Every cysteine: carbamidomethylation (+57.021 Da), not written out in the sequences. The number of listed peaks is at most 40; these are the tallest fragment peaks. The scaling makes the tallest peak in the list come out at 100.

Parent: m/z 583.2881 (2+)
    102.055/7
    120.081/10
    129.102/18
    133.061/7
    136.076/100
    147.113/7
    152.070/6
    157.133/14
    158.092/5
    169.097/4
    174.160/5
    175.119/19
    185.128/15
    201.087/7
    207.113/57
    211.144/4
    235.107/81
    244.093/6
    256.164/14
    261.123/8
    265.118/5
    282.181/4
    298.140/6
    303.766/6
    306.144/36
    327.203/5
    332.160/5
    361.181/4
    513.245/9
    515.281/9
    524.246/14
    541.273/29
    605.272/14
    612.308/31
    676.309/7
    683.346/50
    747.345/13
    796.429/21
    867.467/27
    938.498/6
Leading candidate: YAALAAPM[Oxidation]GER (almost certain)
Calculated monoisotopic mass: 1164.5597 Da; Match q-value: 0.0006; From protein: Spectrin alpha chain (alpha-Spec, P13395); Location: 769-779; Organism: Drosophila melanogaster; Precursor neutral mass: 1164.562 Da; Order taken from the database: Y1-A2, P7-M8, G9-E10
Matched peaks: 175.119 -> y1 | 361.181 -> y3 | 605.272 -> y5 | 676.309 -> y6 | 747.345 -> y7 | 235.107 -> b2 | 306.144 -> b3 | 158.092 -> y1-NH3 | 541.273 -> y5-CH4SO | 612.308 -> y6-CH4SO | 683.346 -> y7-CH4SO | 796.429 -> y8-CH4SO | 867.467 -> y9-CH4SO | 938.498 -> y10-CH4SO | 207.113 -> a2 | 157.133 -> internal-AL-CO | 169.097 -> internal-AP | 185.128 -> internal-AL | 256.164 -> internal-AAL | 327.203 -> internal-AALA | 102.055 -> Imm-E | 136.076 -> Imm-Y

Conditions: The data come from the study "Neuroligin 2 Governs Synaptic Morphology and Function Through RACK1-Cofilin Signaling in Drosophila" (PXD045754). The sample was taken from Drosophila melanogaster. Sample conditions: extract: affinity pull-down. The peptides result from digestion with trypsin. Peptides were fragmented with HCD and the spectra were recorded on Q Exactive.